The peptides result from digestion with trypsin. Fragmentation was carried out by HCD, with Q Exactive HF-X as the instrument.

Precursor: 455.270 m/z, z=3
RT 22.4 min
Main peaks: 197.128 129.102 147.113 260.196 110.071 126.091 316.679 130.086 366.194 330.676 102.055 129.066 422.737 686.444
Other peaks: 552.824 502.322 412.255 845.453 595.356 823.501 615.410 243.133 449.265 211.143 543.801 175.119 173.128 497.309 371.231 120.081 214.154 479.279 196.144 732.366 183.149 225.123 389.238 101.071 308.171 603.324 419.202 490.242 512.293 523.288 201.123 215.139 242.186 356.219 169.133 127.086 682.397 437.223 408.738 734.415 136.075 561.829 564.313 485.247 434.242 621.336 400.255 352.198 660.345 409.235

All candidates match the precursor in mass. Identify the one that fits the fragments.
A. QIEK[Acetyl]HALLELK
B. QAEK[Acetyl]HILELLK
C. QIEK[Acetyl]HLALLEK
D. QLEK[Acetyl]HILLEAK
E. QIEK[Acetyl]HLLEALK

Candidate A. b and y ions that find a matching peak: 10 for A, 4 for B, 8 for C, 6 for D and 7 for E.

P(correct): 0.99
Peak annotations: 147.11 is y1; 260.20 is y2; 389.24 is y3; 502.32 is y4; 615.41 is y5; 686.44 is y6; 823.50 is y7; 412.26 is y7 2+; 497.31 is y8 2+; 561.83 is y9 2+; 129.10 is y1-H2O; 130.09 is y1-NH3; 242.19 is y2-H2O; 371.23 is y3-H2O; 552.82 is y9-H2O 2+; 225.12 is b2-NH3; 523.29 is b4-H2O; 660.35 is b5-H2O; 330.68 is b5-H2O 2+; 732.37 is b6-NH3; 366.19 is b6-H2O 2+; 845.45 is b7-NH3; 422.74 is b7-H2O 2+; 479.28 is b8-H2O 2+; 543.80 is b9-H2O 2+; 101.07 is a1; 214.15 is a2; 449.27 is precursor-H2O 3+; 682.40 is precursor 2+; 215.14 is int. IE-CO; 243.13 is int. IE; 308.17 is int. K[Acetyl]H; 356.22 is int. LLE; 102.06 is E immonium; 110.07 is H immonium; 126.09 is K(ac)-NH3 immonium